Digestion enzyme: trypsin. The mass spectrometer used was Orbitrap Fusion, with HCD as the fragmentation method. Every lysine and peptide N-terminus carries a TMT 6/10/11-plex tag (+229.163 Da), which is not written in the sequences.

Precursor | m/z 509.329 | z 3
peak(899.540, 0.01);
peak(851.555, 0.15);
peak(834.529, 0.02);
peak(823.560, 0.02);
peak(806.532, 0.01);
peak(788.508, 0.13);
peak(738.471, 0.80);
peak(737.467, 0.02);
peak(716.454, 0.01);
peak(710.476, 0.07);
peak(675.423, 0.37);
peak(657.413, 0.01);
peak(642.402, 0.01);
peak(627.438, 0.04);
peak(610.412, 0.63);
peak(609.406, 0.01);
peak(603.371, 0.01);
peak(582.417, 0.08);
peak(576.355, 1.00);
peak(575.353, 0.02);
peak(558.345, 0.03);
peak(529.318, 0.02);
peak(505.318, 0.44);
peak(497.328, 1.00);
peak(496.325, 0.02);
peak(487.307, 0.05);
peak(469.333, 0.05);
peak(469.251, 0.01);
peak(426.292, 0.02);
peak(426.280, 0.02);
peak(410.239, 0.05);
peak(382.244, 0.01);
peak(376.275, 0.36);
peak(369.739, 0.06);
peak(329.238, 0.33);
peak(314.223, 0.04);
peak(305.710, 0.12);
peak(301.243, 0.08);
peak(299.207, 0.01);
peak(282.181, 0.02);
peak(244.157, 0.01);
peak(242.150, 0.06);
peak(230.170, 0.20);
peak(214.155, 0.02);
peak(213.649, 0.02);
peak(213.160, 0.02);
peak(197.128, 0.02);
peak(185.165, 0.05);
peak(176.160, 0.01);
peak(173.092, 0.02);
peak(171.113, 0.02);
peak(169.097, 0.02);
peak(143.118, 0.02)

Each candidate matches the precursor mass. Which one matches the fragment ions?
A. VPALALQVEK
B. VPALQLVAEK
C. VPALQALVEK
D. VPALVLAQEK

(B)
Matching b and y ions: 6 for A, 11 for B, 8 for C and 6 for D.

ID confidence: secure, 99%
Peak identities: 143.12 internal VA-CO, 169.10 internal PA, 171.11 internal VA, 185.17 internal LV-CO, 213.16 internal LV, 214.16 internal LQ-CO, 230.17 whole tag, 242.15 internal LQ, 244.16 y2-H2O²⁺, 282.18 internal PAL, 301.24 a1, 329.24 b1, 376.28 y1, 410.24 internal PALQ, 426.29 b2, 469.33 a3, 487.31 y2-H2O, 497.33 b3, 505.32 y2, 558.35 y3-H2O, 576.36 y3, 582.42 a4, 610.41 b4, 657.41 y4-H2O, 675.42 y4, 710.48 a5, 738.47 b5, 788.51 y5, 823.56 a6, 834.53 b6-NH3, 851.56 b6, 899.54 y6-NH3